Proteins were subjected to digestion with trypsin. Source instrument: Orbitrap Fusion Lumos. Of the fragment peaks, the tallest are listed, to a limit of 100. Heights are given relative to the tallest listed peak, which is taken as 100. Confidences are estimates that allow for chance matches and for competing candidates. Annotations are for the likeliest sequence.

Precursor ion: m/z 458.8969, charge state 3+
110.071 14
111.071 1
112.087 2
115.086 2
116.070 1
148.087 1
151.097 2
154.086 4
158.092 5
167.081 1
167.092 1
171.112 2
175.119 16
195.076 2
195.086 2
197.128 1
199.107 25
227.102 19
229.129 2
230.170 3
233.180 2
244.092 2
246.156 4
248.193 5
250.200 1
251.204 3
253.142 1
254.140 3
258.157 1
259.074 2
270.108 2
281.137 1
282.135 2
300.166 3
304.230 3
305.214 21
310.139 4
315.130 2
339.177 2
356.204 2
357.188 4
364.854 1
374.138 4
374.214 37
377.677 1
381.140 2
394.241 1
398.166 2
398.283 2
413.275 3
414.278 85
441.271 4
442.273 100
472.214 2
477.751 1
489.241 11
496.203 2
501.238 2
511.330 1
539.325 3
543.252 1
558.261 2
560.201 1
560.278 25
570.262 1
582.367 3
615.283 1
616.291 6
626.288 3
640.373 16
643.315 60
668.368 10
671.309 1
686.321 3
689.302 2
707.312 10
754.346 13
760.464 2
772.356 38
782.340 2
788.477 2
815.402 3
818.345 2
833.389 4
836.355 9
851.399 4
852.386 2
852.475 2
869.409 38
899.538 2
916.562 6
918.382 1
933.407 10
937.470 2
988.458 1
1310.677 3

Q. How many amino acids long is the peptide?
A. 9 amino acid residues.

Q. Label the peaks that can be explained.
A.
* 175.119 = y(1)+
* 246.156 = y(2)+
* 374.214 = y(3)+
* 489.241 = y(4)+
* 560.278 = y(5)+
* 707.312 = y(6)+
* 836.355 = y(7)+
* 933.407 = y(8)+
* 442.273 = b(1)+
* 539.325 = b(2)+
* 668.368 = b(3)+
* 815.402 = b(4)+
* 501.238 = b(6)++
* 158.092 = y(1)-NH3+
* 229.129 = y(2)-NH3+
* 356.204 = y(3)-H2O+
* 357.188 = y(3)-NH3+
* 472.214 = y(4)-NH3+
* 543.252 = y(5)-NH3+
* 643.315 = y(6)-CH4SO+
* 689.302 = y(6)-H2O+
* 772.356 = y(7)-CH4SO+
* 818.345 = y(7)-H2O+
* 869.409 = y(8)-CH4SO+
* 937.470 = b(6)-CH4SO+
* 414.278 = a(1)+
* 511.330 = a(2)+
* 640.373 = a(3)+
* 199.107 = int. PE-CO
* 227.102 = int. PE
* 244.092 = int. DQ
* 315.130 = int. ADQ
* 374.138 = int. PEM(ox)
* 560.201 = int. PEM(ox)AD
* 110.071 = imm. H
* 112.087 = imm. R-NH3
* 305.214 = cleaved tag

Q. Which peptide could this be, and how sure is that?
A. (tmtpro)-HPEM(ox)ADQAR
Probability: 99%